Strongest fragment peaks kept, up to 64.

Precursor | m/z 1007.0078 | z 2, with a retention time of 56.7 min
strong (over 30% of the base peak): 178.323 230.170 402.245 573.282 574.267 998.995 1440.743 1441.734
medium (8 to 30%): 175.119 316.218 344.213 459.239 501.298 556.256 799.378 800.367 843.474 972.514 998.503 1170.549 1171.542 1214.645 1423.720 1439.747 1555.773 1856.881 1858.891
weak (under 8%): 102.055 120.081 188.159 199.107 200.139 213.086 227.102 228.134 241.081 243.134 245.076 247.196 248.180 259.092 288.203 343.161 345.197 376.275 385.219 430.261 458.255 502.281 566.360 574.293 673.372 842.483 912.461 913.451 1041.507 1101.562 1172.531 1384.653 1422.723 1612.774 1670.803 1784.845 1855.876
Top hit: [+229.1629]-NNDPELEEVNLN[+0.9840]NIR
Confidence: good, 85%
Runners-up: [+229.1629]-NNDPELEEVN[+0.9840]LNNIR, speculative, 10%
These differ only in where the modification sits.
Modified residues: a TMT 6/10/11-plex tag on the N-terminus and deamidation on N12 | Error: -0.2 ppm | Matched intensity: 55% | Source protein: Tropomodulin-1 (Tmod1, P49813) | Residues: 192-206 | Observed mass: 2012.001 Da
Peak labels (best match): 102.055 immonium E; 175.119 y1; 199.107 int(PE-28); 200.139 int(NL-28); 213.086 int(DP); 227.102 int(PE); 228.134 int(NL); 230.170 tag ion; 241.081 int(EE-18); 243.134 int(EL); 259.092 int(EE); 288.203 y2; 316.218 a1; 343.161 int(EVN); 344.213 b1; 385.219 y3-17; 402.245 y3; 430.261 a2; 458.255 b2; 556.256 b3-17; 573.282 b3; 799.378 b5; 843.474 y7; 912.461 b6; 972.514 y8; 998.503 prec-17^2; 1041.507 b7; 1101.562 y9; 1170.549 b8; 1171.542 b8 iso1; 1214.645 y10; 1422.723 y12-18; 1423.720 y12-17; 1440.743 y12; 1555.773 y13

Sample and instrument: The biological material was derived from Mus musculus. Recorded for this sample: strain: C57BL/6J; material: quadriceps muscle; extract: TiO2 phosphopeptide enrichment (acetyl-lysine flow-through); sex: female; mixed groups: young, aged, aged + Corylin, pooled reference. Protein digestion was performed with trypsin. What were the spectra measured on? Orbitrap Fusion Lumos.